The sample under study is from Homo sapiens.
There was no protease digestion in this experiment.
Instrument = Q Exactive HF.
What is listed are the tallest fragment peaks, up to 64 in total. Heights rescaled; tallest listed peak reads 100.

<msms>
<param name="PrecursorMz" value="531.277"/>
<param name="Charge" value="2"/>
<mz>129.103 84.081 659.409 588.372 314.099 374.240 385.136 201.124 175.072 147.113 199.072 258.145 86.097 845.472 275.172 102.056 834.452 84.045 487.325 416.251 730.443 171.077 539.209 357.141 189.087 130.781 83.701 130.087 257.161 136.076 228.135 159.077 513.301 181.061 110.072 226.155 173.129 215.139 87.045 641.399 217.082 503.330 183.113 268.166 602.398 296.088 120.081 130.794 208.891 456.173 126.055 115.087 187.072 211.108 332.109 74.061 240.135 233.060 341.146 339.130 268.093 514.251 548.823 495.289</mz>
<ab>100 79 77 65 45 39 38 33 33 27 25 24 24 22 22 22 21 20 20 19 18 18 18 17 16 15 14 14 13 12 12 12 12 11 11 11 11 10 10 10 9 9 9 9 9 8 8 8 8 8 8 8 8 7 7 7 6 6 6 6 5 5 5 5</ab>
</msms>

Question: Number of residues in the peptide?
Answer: 10 residues in total.

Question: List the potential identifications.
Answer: ESDAATIVQK
Estimated probability: 99%

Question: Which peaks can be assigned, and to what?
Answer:
* 74.061 = imm T
* 84.045 = imm E-18
* 84.081 = imm K-17
* 86.097 = imm L/I
* 102.056 = a1
* 129.103 = y1-18
* 130.087 = y1-17
* 147.113 = y1
* 159.077 = internal-DA-28
* 187.072 = internal-DA
* 189.087 = a2
* 199.072 = b2-18
* 215.139 = internal-TI
* 217.082 = b2
* 228.135 = internal-VQ
* 257.161 = y2-18
* 258.145 = y2-17
* 275.172 = y2
* 314.099 = b3-18
* 332.109 = b3
* 374.240 = y3
* 385.136 = b4-18
* 456.173 = b5-18
* 487.325 = y4
* 588.372 = y5
* 641.399 = y6-18
* 659.409 = y6
* 730.443 = y7
* 845.472 = y8

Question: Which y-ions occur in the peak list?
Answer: y1, y2, y3, y4, y5, y6, y7 and y8.

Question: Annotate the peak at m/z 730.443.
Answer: It is y7 at m/z 730.443: the last 7 residues (AATIVQK), charge 1+.

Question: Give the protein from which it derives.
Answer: E3 ubiquitin-protein ligase UBR4 (UBR4, Q5T4S7), residues 371 to 380.

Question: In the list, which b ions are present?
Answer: b2 and b3.